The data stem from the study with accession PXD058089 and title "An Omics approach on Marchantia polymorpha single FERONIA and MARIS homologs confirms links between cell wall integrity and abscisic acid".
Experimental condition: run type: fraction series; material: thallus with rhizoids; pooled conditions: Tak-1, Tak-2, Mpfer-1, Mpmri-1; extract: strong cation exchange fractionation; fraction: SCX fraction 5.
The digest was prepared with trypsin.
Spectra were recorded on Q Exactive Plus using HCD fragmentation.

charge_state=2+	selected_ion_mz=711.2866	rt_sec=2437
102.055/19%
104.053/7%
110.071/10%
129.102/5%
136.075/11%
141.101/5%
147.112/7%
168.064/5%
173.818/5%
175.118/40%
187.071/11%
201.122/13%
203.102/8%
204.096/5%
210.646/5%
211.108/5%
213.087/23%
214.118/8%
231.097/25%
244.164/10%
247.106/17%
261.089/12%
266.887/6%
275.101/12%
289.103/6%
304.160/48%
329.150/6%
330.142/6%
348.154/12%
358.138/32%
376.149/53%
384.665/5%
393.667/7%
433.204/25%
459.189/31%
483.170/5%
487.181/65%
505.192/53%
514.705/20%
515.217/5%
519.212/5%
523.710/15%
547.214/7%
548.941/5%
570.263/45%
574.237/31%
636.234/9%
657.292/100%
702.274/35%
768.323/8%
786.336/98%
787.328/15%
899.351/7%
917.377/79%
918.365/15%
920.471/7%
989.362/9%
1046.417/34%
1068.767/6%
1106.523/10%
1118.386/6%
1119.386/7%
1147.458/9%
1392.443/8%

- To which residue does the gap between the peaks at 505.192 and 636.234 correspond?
  For a gap of 131.042, the match is methionine (M), with residue mass 131.040.

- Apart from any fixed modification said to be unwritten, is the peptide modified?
  Yes, this peptide has cyclisation to pyroglutamate on the N-terminus.

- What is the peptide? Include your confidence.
  (pyro)-QYTEMESHEER
Estimated probability: 99%

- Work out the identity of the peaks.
  102.06 is imm. E, 104.05 is imm. M, 110.07 is imm. H, 136.08 is imm. Y, 175.12 is y1, 203.10 is internal TE-28, 213.09 is internal TE-18, 231.10 is internal TE, 247.11 is a2, 261.09 is internal EM, 275.10 is b2, 304.16 is y2, 329.15 is y5^2, 348.15 is a3, 358.14 is b3-18, 376.15 is b3, 384.67 is y6-18^2, 393.67 is y6^2, 433.20 is y3, 459.19 is y7^2, 487.18 is b4-18, 505.19 is b4, 514.71 is y8-18^2, 523.71 is y8^2, 570.26 is y4, 574.24 is y9^2, 636.23 is b5, 657.29 is y5, 702.27 is prec-18^2, 768.32 is y6-18, 786.34 is y6, 917.38 is y7, 989.36 is b8, 1046.42 is y8, 1147.46 is y9

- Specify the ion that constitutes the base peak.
  The peak at m/z 657.292 belongs to y5, i.e. the last 5 residues (SHEER), charge 1+.